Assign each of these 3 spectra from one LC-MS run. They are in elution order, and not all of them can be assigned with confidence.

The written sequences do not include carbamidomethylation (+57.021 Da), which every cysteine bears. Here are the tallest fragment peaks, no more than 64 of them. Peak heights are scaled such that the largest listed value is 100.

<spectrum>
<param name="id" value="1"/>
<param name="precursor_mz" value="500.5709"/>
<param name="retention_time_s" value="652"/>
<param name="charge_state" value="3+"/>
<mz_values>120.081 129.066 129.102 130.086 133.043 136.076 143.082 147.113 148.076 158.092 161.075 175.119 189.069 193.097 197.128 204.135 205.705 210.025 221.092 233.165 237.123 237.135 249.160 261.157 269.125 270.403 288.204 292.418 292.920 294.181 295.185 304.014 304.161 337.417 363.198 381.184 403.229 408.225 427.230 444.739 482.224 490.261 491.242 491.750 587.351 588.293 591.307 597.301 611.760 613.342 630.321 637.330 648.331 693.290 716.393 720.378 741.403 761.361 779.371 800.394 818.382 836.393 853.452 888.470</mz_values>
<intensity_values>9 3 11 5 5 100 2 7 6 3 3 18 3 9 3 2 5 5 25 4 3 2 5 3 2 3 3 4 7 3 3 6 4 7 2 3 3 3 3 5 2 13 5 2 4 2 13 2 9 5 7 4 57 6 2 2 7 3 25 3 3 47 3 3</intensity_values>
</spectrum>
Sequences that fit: {"CGAETQHEGLELR": "about even, 55%"}
Peaks accounted for: y1+ = 175.119, a1+ = 133.043, y5+ = 587.351, y7++ = 427.230, y1-NH3+ = 158.092, y2+ = 288.204, y7+ = 853.452, y5++ = 294.181, y6+ = 716.393, y10-H2O++ = 597.301

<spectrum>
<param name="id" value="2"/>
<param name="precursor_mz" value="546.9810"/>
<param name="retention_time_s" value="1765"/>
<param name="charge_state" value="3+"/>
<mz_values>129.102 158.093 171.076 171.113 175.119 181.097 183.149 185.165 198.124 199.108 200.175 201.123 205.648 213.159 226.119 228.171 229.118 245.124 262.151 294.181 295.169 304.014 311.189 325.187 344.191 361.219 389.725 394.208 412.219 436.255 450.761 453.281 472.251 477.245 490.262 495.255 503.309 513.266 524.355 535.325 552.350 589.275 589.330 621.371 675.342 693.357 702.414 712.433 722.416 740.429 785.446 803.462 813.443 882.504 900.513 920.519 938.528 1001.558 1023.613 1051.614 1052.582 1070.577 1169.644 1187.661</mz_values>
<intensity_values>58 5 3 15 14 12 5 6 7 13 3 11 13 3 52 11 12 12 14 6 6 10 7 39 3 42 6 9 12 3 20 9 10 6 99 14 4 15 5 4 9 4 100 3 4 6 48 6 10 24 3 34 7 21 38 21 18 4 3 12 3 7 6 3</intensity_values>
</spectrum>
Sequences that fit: unknown
A peptide near this m/z would explain some peaks: KVPQVSTPTLVEVSR (3+), giving y1+ = 175.119, b2+ = 228.171, y2+ = 262.151, y3+ = 361.219, b4+ = 453.281, y4+ = 490.262, b5+ = 552.350, y5+ = 589.330, y6+ = 702.414, b7+ = 740.429, y7+ = 803.462, y8+ = 900.513, b9+ = 938.528, y9+ = 1001.558, b10+ = 1051.614, y11+ = 1187.661

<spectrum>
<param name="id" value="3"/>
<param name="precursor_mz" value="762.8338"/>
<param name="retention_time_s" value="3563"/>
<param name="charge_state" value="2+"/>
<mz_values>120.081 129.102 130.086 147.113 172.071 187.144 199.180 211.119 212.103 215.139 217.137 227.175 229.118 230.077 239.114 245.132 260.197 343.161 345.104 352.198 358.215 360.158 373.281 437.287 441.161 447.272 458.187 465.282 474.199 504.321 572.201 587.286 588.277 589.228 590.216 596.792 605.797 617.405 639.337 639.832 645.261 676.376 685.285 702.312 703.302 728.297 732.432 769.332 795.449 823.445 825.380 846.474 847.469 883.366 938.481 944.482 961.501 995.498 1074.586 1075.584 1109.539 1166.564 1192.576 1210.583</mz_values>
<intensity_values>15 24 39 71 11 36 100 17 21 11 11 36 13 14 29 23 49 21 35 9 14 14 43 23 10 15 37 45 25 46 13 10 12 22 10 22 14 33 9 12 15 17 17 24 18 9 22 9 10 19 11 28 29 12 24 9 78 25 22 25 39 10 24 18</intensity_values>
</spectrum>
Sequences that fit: unidentified
A peptide near this m/z would explain some peaks: IITHPNFNGNTLDNDIMLIK (3+), giving y1+ = 147.113, b2+ = 227.175, y2+ = 260.197, y3+ = 373.281, b4+ = 465.282, y4+ = 504.321, y5+ = 617.405, b6+ = 676.376, y6+ = 732.432, b7+ = 823.445, y7+ = 846.474, y8+ = 961.501, y9+ = 1074.586

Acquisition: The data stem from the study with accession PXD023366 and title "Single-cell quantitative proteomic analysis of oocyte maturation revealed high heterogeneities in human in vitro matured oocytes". The sample was sourced from Homo sapiens. Recorded for this sample: material: oocyte (single cell); time: metaphase II; treatment: in vitro maturation. Digestion: trypsin. Fragmentation was carried out by HCD, with Q Exactive HF as the instrument.